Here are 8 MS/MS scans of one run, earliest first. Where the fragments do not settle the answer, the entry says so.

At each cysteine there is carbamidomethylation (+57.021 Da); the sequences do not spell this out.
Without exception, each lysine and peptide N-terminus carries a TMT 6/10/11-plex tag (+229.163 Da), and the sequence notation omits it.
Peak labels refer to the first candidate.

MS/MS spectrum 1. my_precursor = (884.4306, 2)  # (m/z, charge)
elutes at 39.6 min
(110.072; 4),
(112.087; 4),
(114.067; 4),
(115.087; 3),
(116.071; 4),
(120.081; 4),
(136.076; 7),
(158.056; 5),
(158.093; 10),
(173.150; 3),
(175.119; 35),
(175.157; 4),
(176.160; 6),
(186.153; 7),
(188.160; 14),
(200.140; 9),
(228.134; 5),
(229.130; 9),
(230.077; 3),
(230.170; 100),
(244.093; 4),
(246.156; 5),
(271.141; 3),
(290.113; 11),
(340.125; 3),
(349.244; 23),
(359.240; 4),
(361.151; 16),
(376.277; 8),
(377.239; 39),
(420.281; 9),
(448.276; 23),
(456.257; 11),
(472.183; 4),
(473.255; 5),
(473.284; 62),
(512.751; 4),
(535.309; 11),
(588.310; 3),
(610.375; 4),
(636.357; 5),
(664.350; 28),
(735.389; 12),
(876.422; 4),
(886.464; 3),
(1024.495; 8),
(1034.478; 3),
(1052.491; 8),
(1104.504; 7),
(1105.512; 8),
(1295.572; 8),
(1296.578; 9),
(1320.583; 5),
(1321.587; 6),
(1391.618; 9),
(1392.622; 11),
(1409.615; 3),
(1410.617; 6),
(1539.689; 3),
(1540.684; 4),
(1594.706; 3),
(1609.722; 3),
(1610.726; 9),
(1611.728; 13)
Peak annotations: 175.119 (y1+ +R), 246.156 (y2+ +A), 359.240 (y3+ +I), 473.284 (y4+ +N), 588.310 (y5+ +D), 1104.504 (y10+), 1320.583 (y12+ +SE), 1391.618 (y13+ +A), 377.239 (b1+ +F), 448.276 (b2+ +A), 535.309 (b3+ +S), 664.350 (b4+ +E), 735.389 (b5+ +A), 1052.491 (b8+ +N[-17.0265]GY), 1295.572 (b10+ +QD), 1409.615 (b11+ +N), 158.093 (y1-NH3+), 229.130 (y2-NH3+), 456.257 (y4-NH3+), 1034.478 (b8-H2O+), 349.244 (a1+), 420.281 (a2+), 636.357 (a4+), 1024.495 (a8+), 200.140 (internal NI-CO), 228.134 (internal NI), 230.077 (internal DN), 244.093 (internal QD), 112.087 (R-NH3 immonium), 120.081 (F immonium), 136.076 (Y immonium), 230.170 (tag ion), 1105.512 (y10+ M+1), 1296.578 (b10+ M+1), 1321.587 (y12+ M+1), 1392.622 (y13+ M+1)
What it could be:
#1 FASEAN[-17.0265]GYQDNIAR - 0.70
Measured neutral mass: 1766.847 Da

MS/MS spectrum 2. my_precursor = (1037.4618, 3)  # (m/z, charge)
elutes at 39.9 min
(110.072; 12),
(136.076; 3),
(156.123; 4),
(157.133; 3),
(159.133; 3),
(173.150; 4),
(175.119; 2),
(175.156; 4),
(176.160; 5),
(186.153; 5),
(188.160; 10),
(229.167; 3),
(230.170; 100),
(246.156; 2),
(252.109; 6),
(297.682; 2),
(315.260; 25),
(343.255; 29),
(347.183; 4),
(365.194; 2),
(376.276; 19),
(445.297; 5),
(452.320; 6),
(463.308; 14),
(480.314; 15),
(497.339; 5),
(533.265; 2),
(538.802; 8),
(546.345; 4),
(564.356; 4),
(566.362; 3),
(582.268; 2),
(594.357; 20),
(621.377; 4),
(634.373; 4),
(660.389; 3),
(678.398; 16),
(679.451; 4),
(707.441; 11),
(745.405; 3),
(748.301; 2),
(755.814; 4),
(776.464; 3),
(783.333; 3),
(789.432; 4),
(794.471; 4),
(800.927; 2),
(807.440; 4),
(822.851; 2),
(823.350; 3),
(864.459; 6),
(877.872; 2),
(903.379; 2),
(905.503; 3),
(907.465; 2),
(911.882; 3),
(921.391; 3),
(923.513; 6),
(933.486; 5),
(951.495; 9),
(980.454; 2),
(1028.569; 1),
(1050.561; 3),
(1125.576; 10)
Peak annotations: 376.276 (y1+ +K), 463.308 (y2+ +S), 564.356 (y3+ +T), 621.377 (y4+ +G), 678.398 (y5+ +G), 807.440 (y6+ +E), 864.459 (y7+ +G), 951.495 (y8+ +S), 1050.561 (y9+ +V), 343.255 (b1+ +I), 480.314 (b2+ +H), 594.357 (b3+ +N), 297.682 (b3++), 707.441 (b4+ +L), 794.471 (b5+ +S), 923.513 (b6+ +E), 582.268 (b8++ +SD[+37.9469]), 445.297 (y2-H2O+), 546.345 (y3-H2O+), 660.389 (y5-H2O+), 789.432 (y6-H2O+), 933.486 (y8-H2O+), 776.464 (b5-H2O+), 905.503 (b6-H2O+), 877.872 (b13-NH3++), 315.260 (a1+), 452.320 (a2+), 566.362 (a3+), 252.109 (internal HN), 365.194 (internal HNL), 110.072 (H immonium), 136.076 (Y immonium), 230.170 (tag ion)
What it could be:
#1 IHNLSESDCGEYVCEVSGEGGTSK and a calcium ion in place of two protons (+37.947 Da), position not fixed by the fragments - 0.90
Measured neutral mass: 3109.364 Da

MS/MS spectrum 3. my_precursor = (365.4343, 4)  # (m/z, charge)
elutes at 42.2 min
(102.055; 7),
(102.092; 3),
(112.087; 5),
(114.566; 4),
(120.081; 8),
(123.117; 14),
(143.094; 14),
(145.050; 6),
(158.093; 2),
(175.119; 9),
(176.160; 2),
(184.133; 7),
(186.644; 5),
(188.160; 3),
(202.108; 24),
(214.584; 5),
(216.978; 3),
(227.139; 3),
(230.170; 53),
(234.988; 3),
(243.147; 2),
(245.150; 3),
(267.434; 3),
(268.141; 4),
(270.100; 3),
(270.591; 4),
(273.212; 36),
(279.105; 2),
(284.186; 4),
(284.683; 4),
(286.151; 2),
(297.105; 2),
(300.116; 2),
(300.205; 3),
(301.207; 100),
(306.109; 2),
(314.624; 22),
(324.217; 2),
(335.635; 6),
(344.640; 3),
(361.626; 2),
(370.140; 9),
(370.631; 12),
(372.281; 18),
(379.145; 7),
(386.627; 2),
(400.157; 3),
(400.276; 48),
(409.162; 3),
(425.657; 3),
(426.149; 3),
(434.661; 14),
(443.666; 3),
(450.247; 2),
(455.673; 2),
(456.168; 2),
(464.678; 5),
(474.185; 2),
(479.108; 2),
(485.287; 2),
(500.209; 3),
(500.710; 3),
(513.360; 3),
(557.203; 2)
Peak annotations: 175.119 (y1+ +R), 450.247 (y3+ +FQ), 344.640 (y5++ +AE[+37.9469]), 409.162 (y6++ +E), 301.207 (b1+ +A), 400.276 (b2+ +V), 513.360 (b3+ +L), 158.093 (y1-NH3+), 286.151 (y2-NH3+), 300.116 (y4-H2O++), 335.635 (y5-H2O++), 400.157 (y6-H2O++), 464.678 (y7-H2O++), 273.212 (a1+), 372.281 (a2+), 102.055 (E immonium), 112.087 (R-NH3 immonium), 120.081 (F immonium), 230.170 (tag ion)
What it could be:
#1 AVLEEAEFQR with a calcium ion in place of two protons (+37.947 Da) (unlocalised) - 0.90
Measured neutral mass: 1457.708 Da

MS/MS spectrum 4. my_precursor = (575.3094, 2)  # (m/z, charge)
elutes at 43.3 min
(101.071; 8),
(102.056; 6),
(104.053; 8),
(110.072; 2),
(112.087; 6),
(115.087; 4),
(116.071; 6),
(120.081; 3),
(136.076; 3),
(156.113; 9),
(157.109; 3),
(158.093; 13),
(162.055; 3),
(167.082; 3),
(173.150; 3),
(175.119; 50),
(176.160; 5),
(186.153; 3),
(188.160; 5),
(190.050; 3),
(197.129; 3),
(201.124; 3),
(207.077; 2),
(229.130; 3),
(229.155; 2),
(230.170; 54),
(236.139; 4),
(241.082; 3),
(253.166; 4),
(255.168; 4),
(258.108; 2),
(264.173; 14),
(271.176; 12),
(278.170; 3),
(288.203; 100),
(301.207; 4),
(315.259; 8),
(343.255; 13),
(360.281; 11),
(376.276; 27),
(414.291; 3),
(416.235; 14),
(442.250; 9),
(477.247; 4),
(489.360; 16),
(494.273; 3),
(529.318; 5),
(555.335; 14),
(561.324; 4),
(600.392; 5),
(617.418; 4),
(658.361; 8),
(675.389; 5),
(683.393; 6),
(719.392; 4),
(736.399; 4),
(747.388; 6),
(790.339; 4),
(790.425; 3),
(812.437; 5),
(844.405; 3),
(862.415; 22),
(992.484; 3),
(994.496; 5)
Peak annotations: 175.119 (y1+ +R), 288.203 (y2+ +L), 343.255 (b1+ +I), 561.324 (b2+ +W[+31.9898]), 747.388 (b4+ +GE), 862.415 (b5+ +D), 157.109 (y1-H2O+), 158.093 (y1-NH3+), 271.176 (y2-NH3+), 790.339 (y6-NH3+), 844.405 (b5-H2O+), 315.259 (a1+), 719.392 (a4+), 102.056 (E immonium), 112.087 (R-NH3 immonium), 230.170 (tag ion)
What it could be:
#1 IW[+31.9898]GEDLR - 0.90
PTMs: dioxidation on W2 | Monoisotopic mass: 1148.6029 Da | Cleavages seen: 5 of 6 | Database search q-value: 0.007 | Measured neutral mass: 1148.604 Da

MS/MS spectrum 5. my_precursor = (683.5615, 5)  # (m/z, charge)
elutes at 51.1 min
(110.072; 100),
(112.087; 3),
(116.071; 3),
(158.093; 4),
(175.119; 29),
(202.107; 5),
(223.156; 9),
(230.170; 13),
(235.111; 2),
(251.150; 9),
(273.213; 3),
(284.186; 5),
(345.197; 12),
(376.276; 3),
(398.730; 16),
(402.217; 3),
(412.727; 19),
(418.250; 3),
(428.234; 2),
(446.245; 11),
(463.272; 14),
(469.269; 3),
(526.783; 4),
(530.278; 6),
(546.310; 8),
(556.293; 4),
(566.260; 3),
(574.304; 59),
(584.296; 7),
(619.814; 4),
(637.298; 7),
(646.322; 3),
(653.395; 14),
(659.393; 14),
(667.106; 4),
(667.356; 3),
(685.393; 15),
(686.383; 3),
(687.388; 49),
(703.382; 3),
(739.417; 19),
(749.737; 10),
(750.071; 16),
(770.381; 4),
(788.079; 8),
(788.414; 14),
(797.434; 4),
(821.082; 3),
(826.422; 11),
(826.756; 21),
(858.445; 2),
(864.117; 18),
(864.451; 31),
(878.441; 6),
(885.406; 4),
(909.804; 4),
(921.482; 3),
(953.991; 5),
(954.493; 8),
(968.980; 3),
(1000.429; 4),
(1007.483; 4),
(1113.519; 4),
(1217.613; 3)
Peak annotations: 175.119 (y1+ +R), 566.260 (y4+ +M[+31.9898]VE), 637.298 (y5+ +A), 878.441 (y7+ +QL), 1007.483 (y8+ +E), 739.417 (y10++ +LK), 953.991 (y14++), 749.737 (y17+++ +ALR), 788.079 (y18+++ +D), 826.422 (y19+++ +D), 864.117 (y20+++ +L), 909.804 (y21+++ +H), 345.197 (b1+ +D), 446.245 (b2+ +T), 574.304 (b3+ +Q), 687.388 (b4+ +L), 412.727 (b5++ +H), 469.269 (b6++ +L), 526.783 (b7++ +D), 584.296 (b8++ +D), 619.814 (b9++ +A), 968.980 (b15++), 646.322 (b15+++), 158.093 (y1-NH3+), 788.414 (y11-NH3++), 428.234 (b2-H2O+), 556.293 (b3-H2O+), 667.356 (b10-H2O++), 418.250 (a2+), 546.310 (a3+), 659.393 (a4+), 223.156 (internal LH-CO), 251.150 (internal LH), 110.072 (H immonium), 112.087 (R-NH3 immonium), 230.170 (tag ion), 750.071 (y17+++ M+1), 826.756 (y19+++ M+1), 864.451 (y20+++ M+1), 954.493 (y14++ M+1)
What it could be:
#1 DTQLHLDDALRGQEDLKEQLAM[+31.9898]VER - 0.85
PTMs: dioxidation on M22 | Monoisotopic mass: 3412.7662 Da | Cleavages seen: 16 of 24 | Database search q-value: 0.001 | Measured neutral mass: 3412.771 Da

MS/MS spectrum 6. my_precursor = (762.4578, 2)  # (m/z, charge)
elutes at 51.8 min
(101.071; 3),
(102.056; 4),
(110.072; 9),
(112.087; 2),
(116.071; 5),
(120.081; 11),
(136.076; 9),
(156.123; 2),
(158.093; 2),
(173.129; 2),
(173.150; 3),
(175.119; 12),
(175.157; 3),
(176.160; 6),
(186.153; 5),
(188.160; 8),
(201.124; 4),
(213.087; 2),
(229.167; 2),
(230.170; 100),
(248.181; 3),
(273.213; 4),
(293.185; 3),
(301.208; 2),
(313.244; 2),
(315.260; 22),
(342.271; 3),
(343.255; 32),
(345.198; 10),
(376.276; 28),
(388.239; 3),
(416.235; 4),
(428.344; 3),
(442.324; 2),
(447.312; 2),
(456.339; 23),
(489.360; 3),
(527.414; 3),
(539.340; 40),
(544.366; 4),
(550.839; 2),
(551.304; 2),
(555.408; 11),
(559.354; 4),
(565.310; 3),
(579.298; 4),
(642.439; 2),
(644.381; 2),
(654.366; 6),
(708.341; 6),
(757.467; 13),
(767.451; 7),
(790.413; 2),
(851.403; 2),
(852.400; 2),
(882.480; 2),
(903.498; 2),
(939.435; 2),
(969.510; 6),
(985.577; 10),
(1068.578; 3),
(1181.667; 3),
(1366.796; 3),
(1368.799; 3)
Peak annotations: 376.276 (y1+ +K), 539.340 (y2+ +Y), 654.366 (y3+ +D), 767.451 (y4+ +I), 882.480 (y5+ +D), 969.510 (y6+ +S), 1068.578 (y7+ +V), 1181.667 (y8+ +L), 343.255 (b1+ +I), 456.339 (b2+ +L), 555.408 (b3+ +V), 642.439 (b4+ +S), 757.467 (b5+ +D), 985.577 (b7+ +ID), 315.260 (a1+), 428.344 (a2+), 527.414 (a3+), 136.076 (Y immonium), 230.170 (tag ion)
What it could be:
#1 ILVSDIDYK - 0.99
PTMs: only the fixed ones | Monoisotopic mass: 1522.9012 Da | Cleavages seen: 8 of 8 | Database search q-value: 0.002 | Measured neutral mass: 1522.901 Da

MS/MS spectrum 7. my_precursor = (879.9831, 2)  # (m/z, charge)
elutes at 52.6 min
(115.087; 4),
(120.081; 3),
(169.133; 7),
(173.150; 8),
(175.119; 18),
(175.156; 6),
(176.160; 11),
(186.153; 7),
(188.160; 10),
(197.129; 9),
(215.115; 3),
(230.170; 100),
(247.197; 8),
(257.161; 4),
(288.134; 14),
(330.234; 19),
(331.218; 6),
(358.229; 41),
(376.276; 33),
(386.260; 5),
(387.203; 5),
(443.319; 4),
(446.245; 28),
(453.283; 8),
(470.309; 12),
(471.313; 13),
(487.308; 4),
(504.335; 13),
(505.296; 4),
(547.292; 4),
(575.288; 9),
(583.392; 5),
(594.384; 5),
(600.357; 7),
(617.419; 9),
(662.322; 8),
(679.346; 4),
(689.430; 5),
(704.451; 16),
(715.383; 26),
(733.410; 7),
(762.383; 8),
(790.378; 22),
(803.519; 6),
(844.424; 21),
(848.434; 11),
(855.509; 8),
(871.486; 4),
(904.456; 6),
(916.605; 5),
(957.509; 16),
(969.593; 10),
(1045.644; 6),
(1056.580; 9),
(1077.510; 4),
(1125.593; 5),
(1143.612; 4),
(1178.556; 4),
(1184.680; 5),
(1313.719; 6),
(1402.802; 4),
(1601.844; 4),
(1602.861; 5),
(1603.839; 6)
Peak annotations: 175.119 (y1+ +R), 470.309 (y4+ +PVV), 583.392 (y5+ +L), 969.593 (y8+ +PW[+3.9949]V), 1184.680 (y10+ +SQ), 1313.719 (y11+ +E), 331.218 (b1+ +T), 446.245 (b2+ +D), 575.288 (b3+ +E), 662.322 (b4+ +S), 790.378 (b5+ +Q), 1077.510 (b7+ +PW[+3.9949]), 257.161 (y2-NH3+), 453.283 (y4-NH3+), 855.509 (y7-NH3+), 547.292 (a3+), 762.383 (a5+), 387.203 (internal PW[+3.9949]V), 230.170 (tag ion)
What it could be:
#1 TDESQPW[+3.9949]VLPVVR - 0.90
PTMs: oxidation to kynurenine on W7 | Monoisotopic mass: 1757.9515 Da | Cleavages seen: 9 of 12 | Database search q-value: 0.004 | Measured neutral mass: 1757.952 Da

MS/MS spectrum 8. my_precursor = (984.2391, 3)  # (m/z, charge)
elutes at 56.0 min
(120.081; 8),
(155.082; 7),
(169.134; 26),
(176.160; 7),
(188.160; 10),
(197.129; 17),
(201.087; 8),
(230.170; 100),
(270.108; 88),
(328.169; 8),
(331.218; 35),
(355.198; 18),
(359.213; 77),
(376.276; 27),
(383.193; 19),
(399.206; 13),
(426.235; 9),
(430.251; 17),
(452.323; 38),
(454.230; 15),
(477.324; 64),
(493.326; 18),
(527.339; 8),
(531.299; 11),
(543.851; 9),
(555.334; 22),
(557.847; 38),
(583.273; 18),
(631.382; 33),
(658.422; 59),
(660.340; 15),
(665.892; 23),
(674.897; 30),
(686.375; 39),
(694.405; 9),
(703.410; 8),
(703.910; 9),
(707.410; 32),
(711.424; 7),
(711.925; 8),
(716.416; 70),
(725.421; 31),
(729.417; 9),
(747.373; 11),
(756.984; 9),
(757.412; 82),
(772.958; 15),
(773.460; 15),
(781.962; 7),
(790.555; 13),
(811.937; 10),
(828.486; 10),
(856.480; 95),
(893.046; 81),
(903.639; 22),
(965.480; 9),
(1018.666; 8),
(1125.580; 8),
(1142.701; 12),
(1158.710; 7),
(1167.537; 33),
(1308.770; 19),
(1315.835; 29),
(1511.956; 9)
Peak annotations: 376.276 (y1+ +K), 790.555 (y3+ +GK), 903.639 (y4+ +L), 452.323 (y4++), 1018.666 (y5+ +D), 1315.835 (y8+ +PSL), 658.422 (y8++), 1511.956 (y10+ +PV), 359.213 (b1+ +E), 555.334 (b3+ +PV), 686.375 (b4+ +M), 757.412 (b5+ +A), 856.480 (b6+ +V), 1125.580 (b9+ +PGD), 331.218 (a1+), 527.339 (a3+), 729.417 (a5+), 828.486 (a6+), 270.108 (internal PGD), 328.169 (internal PVM), 383.193 (internal PGDL), 399.206 (internal PVMA), 454.230 (internal PGDLA), 583.273 (internal PGDLAE), 230.170 (tag ion)
What it could be:
#1 EPVMAVPGDLAEPVPSLDLGKK at M+1 - 0.99
PTMs: only the fixed ones | Monoisotopic mass: 2948.6865 Da | Cleavages seen: 12 of 21 | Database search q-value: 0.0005 | Measured neutral mass: 2949.695 Da (M+1 peak)

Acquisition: Organism: Mus musculus. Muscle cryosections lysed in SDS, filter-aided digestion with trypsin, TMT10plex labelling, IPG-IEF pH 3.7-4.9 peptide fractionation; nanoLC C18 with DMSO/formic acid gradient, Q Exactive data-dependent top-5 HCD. The sample: strain: C57BL/6 background; material: tibialis anterior muscle; health: mixed: healthy and Duchenne muscular dystrophy models; time: 16 weeks of age; multiplexed genotypes: wild type, mdx, mdx52 (3 mice each); fraction: IEF fraction 35. Peptides were produced with trypsin as the protease. MS/MS on Q Exactive, fragmentation by HCD.